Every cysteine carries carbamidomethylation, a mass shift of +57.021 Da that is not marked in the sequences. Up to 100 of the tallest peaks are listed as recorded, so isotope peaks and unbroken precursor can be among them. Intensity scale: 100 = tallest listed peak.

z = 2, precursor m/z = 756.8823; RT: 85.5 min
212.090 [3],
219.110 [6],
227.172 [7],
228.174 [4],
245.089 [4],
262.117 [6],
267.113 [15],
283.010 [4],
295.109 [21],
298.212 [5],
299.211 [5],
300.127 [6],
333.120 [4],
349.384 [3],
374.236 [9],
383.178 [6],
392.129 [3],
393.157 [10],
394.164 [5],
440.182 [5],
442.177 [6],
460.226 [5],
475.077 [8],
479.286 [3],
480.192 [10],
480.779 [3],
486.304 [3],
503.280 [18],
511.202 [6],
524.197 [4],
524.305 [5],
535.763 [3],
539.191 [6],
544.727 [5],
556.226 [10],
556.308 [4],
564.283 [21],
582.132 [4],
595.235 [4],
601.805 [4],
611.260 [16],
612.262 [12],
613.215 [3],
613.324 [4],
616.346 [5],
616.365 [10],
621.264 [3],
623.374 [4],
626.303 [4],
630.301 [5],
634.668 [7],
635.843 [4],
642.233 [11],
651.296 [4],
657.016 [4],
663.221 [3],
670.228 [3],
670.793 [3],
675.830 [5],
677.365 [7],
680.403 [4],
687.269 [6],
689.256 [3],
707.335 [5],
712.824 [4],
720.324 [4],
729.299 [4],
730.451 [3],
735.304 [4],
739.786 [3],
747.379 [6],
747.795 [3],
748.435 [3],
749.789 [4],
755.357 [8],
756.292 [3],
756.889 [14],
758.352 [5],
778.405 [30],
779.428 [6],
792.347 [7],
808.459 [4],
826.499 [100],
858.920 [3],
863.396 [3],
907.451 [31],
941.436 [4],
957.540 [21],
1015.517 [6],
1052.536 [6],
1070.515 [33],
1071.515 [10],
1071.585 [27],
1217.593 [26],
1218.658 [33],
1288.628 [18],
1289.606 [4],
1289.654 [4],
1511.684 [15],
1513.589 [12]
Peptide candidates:
#1 YMFNMPLIEAVGK [0.99]
PTMs: none
Calculated monoisotopic mass: 1511.7516 Da
Mass error: -1.1 ppm
Explained intensity: 36%
Bond coverage: 7 of 12
Protein: Apolipoprotein B (APOB, A0A673Z788)
Neutral mass: 1511.750 Da
Order not shown by the fragments: Y1-M2, P6-L7, A10-K13
Identified fragments: y4 374.236, y5 503.280, y6 616.365, y8 826.499, y9 957.540, y10 1071.585, y11 1218.658, b2 295.109, b3 442.177, b4 556.226, b5 687.269, b4-NH3 539.191, b5-NH3 670.228, a2 267.113, internal MFN 393.157, internal MFNM 524.197, internal PLIEA 524.305, internal PLIEAV 623.374, internal MFN M+1 394.164

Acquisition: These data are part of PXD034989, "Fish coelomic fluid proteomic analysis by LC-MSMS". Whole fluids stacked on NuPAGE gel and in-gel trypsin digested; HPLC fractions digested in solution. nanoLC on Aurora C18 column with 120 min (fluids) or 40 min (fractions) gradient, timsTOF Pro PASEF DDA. The digestion used trypsin. The spectra were recorded on timsTOF Pro.